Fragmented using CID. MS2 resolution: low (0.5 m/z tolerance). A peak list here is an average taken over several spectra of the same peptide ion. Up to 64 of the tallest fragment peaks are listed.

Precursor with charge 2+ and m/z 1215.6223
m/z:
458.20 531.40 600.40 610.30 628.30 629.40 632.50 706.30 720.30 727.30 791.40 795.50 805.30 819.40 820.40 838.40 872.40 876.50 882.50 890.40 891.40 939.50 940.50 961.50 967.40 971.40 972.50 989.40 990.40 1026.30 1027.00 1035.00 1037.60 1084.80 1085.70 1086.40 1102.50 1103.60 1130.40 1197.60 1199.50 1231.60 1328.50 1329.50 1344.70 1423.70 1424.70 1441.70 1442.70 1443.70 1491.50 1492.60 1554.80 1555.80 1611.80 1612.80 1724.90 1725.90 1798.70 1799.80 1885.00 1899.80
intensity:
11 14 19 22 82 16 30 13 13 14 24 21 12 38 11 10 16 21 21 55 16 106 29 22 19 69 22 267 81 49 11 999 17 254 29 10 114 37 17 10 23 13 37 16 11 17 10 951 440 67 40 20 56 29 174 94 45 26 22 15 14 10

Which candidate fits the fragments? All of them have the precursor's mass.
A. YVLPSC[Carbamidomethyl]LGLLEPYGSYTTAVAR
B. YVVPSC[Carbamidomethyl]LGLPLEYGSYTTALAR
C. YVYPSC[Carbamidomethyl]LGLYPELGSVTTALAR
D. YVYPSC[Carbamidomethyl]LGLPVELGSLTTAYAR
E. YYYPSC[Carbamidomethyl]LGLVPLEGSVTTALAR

B, YVVPSC[Carbamidomethyl]LGLPLEYGSYTTALAR. Matched b and y ion counts: 3 for A, 25 for B, 10 for C, 7 for D and 7 for E.

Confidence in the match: 99%
Fragment matches: 632.50 = y6, 706.30 = b6, 791.40 = a7, 795.50 = y7, 819.40 = b7, 820.40 = b7 13C, 876.50 = b8, 882.50 = y8, 939.50 = y9, 940.50 = y9 13C, 961.50 = a9, 971.40 = b9-18, 989.40 = b9, 990.40 = b9 13C, 1035.00 = y19(2+), 1084.80 = y20(2+), 1102.50 = y10, 1103.60 = y10 13C, 1199.50 = b11, 1423.70 = y13-18, 1441.70 = y13, 1442.70 = y13 13C, 1554.80 = y14, 1555.80 = y14 13C, 1611.80 = y15, 1612.80 = y15 13C, 1724.90 = y16, 1725.90 = y16 13C, 1798.70 = b16, 1799.80 = b16 13C